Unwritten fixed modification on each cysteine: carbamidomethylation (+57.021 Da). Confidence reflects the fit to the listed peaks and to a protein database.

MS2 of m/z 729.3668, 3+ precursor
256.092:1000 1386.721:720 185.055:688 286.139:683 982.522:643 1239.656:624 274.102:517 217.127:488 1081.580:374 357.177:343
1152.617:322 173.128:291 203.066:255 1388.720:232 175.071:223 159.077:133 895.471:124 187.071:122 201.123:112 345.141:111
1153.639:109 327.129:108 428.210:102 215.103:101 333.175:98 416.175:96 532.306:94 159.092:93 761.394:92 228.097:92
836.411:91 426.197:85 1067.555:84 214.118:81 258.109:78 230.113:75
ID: DSAAAVDAVFSAVSSYLAKGEK [0.90]
Modifications: none
Precursor mass error: -5.4 ppm
Protein: DNA-binding protein HU (hup, Q9XB21)
Position in protein: 21-42
Peak identities: 159.077 internal SA, 175.071 a2, 185.055 b2-18, 187.071 internal DA, 203.066 b2, 214.118 internal AAA, 215.103 internal VD, 230.113 internal SAA, 256.092 b3-18, 274.102 b3, 286.139 internal AVD, 327.129 b4-18, 333.175 y3, 345.141 b4, 357.177 internal AAVD, 416.175 b5, 532.306 y5, 895.471 y8, 982.522 y9, 1081.580 y10, 1152.617 y11, 1239.656 y12, 1386.721 y13

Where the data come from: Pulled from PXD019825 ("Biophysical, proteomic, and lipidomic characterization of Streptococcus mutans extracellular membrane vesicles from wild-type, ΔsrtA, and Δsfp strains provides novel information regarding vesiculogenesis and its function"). Derived from Streptococcus mutans serotype C. Sample details: material: cytoplasmic membrane; medium: Terleckyj defined medium; genotype: sfp deletion. The protein sample was treated with trypsin for digestion. MS/MS acquired on Q Exactive HF.